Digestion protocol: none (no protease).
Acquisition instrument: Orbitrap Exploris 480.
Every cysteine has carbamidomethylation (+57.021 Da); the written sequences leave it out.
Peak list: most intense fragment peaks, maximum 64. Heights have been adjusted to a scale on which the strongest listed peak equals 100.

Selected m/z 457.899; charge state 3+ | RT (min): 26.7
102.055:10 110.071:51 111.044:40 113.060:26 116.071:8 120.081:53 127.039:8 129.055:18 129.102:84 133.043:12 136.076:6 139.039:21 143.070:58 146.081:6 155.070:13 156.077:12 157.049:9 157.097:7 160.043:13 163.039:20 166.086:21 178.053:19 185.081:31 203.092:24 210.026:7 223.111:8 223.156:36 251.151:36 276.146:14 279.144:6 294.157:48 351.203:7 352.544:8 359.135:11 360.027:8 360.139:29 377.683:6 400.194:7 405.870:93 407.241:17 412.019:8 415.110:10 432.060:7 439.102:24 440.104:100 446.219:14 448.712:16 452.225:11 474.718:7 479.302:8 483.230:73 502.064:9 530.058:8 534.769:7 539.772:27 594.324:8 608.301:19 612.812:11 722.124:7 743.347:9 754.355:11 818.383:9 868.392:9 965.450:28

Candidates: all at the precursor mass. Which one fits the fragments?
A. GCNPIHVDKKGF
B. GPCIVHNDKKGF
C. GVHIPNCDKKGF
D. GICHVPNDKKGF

GVHIPNCDKKGF, option C. Matched fragment ions of the b and y series: 5 for A, 5 for B, 15 for C and 5 for D.

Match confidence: almost certain
Fragment matches: {"110.071": "immonium H", "120.081": "immonium F", "129.102": "a2", "133.043": "immonium C(cam)", "157.097": "b2", "166.086": "y1", "223.111": "y2", "276.146": "b3-18", "294.157": "b3", "351.203": "y3", "377.683": "y6(2+)", "405.870": "y10(3+)", "407.241": "b4", "452.225": "parent-17(3+)", "474.718": "y8-17(2+)", "479.302": "y4", "483.230": "y8(2+)", "539.772": "y9(2+)", "594.324": "y5", "608.301": "y10(2+)", "743.347": "PNCDKK internal", "754.355": "y6", "868.392": "y7", "965.450": "y8"}